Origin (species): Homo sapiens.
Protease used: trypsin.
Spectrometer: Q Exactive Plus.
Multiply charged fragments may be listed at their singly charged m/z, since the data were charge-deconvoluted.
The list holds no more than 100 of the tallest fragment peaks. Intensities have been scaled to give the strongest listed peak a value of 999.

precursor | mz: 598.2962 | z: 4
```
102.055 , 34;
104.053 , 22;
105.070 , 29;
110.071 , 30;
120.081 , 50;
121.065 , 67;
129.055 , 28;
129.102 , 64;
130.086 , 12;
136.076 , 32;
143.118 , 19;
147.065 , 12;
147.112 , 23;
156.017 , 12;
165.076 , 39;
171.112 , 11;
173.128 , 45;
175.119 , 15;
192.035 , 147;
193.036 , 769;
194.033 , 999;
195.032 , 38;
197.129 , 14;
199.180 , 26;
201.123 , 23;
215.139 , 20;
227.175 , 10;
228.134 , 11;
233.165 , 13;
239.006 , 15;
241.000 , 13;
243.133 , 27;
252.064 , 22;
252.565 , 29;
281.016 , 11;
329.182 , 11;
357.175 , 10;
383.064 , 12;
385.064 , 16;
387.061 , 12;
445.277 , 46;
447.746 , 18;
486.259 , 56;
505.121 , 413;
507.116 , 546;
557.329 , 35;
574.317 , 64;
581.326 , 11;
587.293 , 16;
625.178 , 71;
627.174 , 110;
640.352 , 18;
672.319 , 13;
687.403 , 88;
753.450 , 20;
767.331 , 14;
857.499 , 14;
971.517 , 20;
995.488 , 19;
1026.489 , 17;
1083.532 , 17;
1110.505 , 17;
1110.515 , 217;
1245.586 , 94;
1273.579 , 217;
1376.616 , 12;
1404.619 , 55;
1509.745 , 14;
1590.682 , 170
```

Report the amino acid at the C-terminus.
Residue: lysine (K).

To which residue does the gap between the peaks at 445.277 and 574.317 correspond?
gap=129.040; residue=glutamate (E); residue mass=129.043

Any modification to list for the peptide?
Negative.

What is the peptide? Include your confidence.
RGATELTHEDYMEGILEVQAK
Probability correct: 0.99

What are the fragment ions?
1273.579 (b11); 1110.515 (b10); 1590.682 (b14); 1245.586 (a11); 687.403 (y6); 574.317 (y5); 129.102 (y1-H2O); 1404.619 (b12); 445.277 (y4); 102.055 (imm. E); 136.076 (imm. Y); 110.071 (imm. H); 201.123 (y2-NH3); 147.112 (y1); 104.053 (imm. M); 995.488 (b9); 767.331 (b13²⁺); 1376.616 (a12); 130.086 (y1-NH3); 329.182 (y3-NH3); 357.175 (internal EVQ)

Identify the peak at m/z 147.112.
The m/z 147.112 peak is y1, meaning the last residue (K), charge 1+.

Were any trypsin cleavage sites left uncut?
1 found, after R1.